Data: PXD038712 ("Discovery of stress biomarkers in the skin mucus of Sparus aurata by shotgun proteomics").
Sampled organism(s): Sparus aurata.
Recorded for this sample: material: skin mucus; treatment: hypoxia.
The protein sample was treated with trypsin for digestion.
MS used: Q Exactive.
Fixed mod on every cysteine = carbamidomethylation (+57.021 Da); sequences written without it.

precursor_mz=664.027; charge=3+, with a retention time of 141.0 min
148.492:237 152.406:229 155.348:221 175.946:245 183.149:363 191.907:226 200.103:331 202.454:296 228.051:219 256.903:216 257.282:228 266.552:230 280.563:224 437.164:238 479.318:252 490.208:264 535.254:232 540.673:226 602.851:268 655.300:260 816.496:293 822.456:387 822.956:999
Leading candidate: AAGFPLNDQLFQMIIRR
Estimated confidence: very likely, 90%
Modifications: none
Intensity explained: 19%
Bond coverage: 4 of 16
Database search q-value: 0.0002
From protein: Calpain small 1a (capns1a, U5YQT2)
Assignments: 200.103 = b3 | 602.851 = y9(2+) | 816.496 = y6 | 822.456 = y13(2+)